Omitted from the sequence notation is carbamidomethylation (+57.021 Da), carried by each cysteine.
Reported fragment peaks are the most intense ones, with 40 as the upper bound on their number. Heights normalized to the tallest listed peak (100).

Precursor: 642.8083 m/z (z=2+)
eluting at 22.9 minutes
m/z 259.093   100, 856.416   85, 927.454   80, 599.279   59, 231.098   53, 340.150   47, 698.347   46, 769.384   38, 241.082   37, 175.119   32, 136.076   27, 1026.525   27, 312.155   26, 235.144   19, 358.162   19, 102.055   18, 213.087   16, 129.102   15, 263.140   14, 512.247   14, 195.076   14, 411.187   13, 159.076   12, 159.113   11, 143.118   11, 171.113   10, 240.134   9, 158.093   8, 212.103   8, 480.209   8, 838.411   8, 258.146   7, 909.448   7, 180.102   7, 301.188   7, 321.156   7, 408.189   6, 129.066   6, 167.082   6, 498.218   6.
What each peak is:
mz,ion
102.06,a1
136.08,Imm-Y
143.12,int. VA-CO
158.09,y1-NH3
159.08,int. AS
171.11,int. VA
175.12,y1
231.10,a2
240.13,int. VAS-H2O
241.08,b2-H2O
258.15,int. VAS
259.09,b2
321.16,y2-NH3
340.15,b3-H2O
358.16,b3
408.19,y3-NH3
411.19,b4-H2O
498.22,b5-H2O
512.25,y4
599.28,y5
698.35,y6
769.38,y7
838.41,y8-H2O
856.42,y8
909.45,y9-H2O
927.45,y9
1026.53,y10
Putative peptide: EEVASAVSSSYR (99%)
Explained intensity: 83% | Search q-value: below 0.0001 | Order taken from the database: S9-Y11

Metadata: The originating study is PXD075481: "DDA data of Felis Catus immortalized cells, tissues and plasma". Sample origin: Felis catus. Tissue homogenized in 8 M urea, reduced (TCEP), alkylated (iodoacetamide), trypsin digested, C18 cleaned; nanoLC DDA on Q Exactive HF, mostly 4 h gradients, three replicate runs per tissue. Recorded for this sample: material: brain tissue; health: healthy. The enzyme used for digestion was trypsin. Fragmentation by HCD; spectra measured on Q Exactive HF.